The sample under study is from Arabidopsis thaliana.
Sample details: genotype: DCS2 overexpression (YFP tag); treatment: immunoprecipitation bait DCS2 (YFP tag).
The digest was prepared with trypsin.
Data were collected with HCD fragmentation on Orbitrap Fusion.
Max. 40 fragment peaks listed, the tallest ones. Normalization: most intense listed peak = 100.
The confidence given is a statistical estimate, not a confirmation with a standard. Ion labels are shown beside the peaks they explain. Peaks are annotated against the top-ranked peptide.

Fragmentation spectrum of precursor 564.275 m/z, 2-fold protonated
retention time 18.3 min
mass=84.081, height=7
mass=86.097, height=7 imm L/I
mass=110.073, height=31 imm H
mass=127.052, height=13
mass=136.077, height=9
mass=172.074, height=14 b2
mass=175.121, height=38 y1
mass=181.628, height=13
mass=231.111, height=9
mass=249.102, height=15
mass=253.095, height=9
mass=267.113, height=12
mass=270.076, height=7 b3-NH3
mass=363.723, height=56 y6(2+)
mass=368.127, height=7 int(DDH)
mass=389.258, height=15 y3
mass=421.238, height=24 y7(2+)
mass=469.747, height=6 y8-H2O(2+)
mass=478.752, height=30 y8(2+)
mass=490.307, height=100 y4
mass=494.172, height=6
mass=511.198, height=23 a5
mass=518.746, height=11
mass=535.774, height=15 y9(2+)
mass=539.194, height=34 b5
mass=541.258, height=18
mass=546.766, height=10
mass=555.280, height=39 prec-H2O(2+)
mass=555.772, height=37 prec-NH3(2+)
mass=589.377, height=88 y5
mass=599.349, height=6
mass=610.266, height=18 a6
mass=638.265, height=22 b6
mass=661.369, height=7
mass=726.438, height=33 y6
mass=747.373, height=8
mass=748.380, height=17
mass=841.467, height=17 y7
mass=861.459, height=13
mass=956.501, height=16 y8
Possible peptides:
1. GNDDHVTTIR (99%)
Modifications: none
Monoisotopic mass: 1126.5367 Da
Explained intensity: 79%
Cleavages seen: 8 of 9
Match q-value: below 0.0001
Neutral mass: 1126.535 Da
Residues whose order the peaks leave open: T8-I9